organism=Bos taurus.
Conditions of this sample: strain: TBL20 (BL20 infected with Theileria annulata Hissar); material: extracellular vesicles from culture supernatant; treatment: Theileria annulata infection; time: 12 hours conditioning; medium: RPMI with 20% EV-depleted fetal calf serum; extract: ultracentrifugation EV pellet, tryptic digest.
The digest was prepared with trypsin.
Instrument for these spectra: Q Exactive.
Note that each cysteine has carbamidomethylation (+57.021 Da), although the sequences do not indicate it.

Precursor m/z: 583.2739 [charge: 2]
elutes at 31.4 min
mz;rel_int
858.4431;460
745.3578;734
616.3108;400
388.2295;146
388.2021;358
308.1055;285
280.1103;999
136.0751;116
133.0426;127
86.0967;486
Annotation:
616.3108 → y5
745.3578 → y6
858.4431 → y7
308.1055 → b2
133.0426 → a1
280.1103 → a2
86.0967 → imm L/I
Sequence: CFIEAQNQR
Certainty: 90%
Modified residues: only the fixed ones
Monoisotopic mass: 1164.5346 Da
Mass error: -1.2 ppm
Share of listed intensity explained: 85%
Bond coverage: 3 of 8
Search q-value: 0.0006
From protein: Tumor necrosis factor alpha-induced protein 3 (TNFAIP3, E1BKC3)
Precursor neutral mass: 1164.533 Da
Order not shown by the fragments: C1-F2, A5-R9